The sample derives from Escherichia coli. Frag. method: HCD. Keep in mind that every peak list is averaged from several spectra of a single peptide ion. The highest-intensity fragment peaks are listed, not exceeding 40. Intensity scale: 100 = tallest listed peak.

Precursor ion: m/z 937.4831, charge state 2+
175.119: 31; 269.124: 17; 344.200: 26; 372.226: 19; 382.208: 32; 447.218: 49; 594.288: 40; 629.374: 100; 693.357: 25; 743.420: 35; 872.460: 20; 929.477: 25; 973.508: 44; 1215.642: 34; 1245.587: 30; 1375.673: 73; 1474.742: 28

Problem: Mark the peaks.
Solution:
175.119: y1 +R
629.374: y5
743.420: y6 +N
872.460: y7 +E
973.508: y8 +T
1215.642: y10 +NK
1375.673: y11 +C(+57.02)
1474.742: y12 +V
1245.587: b12
269.124: b4-H2O
382.208: b5-H2O

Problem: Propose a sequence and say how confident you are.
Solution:
1. AGGTLVC(+57.02)NKTENPPLFR | 99%

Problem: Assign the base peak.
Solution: It is y5 at m/z 629.374: the last 5 residues (PPLFR), charge 1+.

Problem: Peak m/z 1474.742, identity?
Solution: m/z 1474.742 is y12: the last 12 residues (VCNKTENPPLFR), charge 1+.

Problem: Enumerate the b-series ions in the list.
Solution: b12.

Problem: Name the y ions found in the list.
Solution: y1, y5, y6, y7, y8, y10, y11 and y12.